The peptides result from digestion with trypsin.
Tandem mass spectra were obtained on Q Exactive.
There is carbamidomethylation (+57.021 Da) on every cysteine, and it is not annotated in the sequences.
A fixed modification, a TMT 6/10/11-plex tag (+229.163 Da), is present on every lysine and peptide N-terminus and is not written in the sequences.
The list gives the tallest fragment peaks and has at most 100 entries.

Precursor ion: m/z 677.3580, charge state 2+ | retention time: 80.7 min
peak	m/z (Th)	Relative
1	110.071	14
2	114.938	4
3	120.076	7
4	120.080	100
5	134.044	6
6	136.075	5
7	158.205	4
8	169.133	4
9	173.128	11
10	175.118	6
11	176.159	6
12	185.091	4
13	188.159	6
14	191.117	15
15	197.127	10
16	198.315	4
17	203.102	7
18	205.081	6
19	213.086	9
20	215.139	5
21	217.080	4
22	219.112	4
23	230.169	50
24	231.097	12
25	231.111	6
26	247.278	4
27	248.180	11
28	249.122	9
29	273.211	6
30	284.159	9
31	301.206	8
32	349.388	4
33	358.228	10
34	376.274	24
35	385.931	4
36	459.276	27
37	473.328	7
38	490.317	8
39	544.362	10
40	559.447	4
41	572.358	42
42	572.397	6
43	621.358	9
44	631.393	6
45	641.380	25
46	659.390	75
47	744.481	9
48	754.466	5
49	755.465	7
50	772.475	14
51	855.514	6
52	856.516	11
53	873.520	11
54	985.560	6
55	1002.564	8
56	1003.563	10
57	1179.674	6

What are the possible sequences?
AGTLSITEFAD
Estimated confidence: 99%

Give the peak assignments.
120.08 is Imm-F, 134.04 is y1, 191.12 is FA-28 internal, 197.13 is TL-18 internal, 203.10 is TE-28 internal, 205.08 is y2, 213.09 is TE-18 internal, 215.14 is TL internal, 219.11 is FA internal, 230.17 is cleaved tag, 231.10 is TE internal, 273.21 is a1, 301.21 is b1, 358.23 is b2, 459.28 is b3, 544.36 is a4, 572.36 is b4, 631.39 is a5, 641.38 is b5-18, 659.39 is b5, 744.48 is a6, 754.47 is b6-18, 772.48 is b6, 855.51 is b7-18, 873.52 is b7, 1002.56 is b8, 1003.56 is b8 iso1

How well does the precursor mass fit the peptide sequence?
The m/z calculates to 677.3586, so the error is -0.9 ppm.